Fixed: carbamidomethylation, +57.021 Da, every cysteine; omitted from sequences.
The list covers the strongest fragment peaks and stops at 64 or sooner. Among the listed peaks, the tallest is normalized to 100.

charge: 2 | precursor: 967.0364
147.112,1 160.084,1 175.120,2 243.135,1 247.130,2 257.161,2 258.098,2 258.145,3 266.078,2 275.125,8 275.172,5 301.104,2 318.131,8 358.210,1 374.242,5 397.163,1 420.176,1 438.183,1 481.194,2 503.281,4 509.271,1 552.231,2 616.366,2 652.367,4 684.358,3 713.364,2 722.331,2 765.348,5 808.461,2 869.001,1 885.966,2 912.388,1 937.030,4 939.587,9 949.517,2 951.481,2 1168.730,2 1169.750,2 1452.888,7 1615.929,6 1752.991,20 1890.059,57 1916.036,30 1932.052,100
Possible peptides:
1. [+43.0058]-HHYNGITKPLLLEVQK, very likely
Modifications: carbamylation on the N-terminus; Elemental formula: C88H141N25O24; Calculated monoisotopic mass: 1932.0581 Da; Share of listed intensity explained: 26%; Bond coverage: 10 of 15; Source protein: Acid phosphatase (NEMVEDRAFT_v1g239170, A7RLP2); Location: 224-239; Observed mass: 1932.058 Da; Order not shown by the fragments: N4-I6, T7-K8, P9-L11
Matched peaks:
147.112 → y1
257.161 → y2-H2O
258.145 → y2-NH3
275.172 → y2
318.131 → b2
374.242 → y3
481.194 → b3
503.281 → y4
616.366 → y5
765.348 → b6
808.461 → y14^2
939.587 → y8
1168.730 → y10
1452.888 → y13
1615.929 → y14
1752.991 → y15

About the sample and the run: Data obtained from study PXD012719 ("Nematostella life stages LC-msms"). The sample analysed here came from Nematostella vectensis. Proteolytic enzyme: trypsin. The instrument used was Q Exactive. Note that fragments of known charge are reported as if singly charged.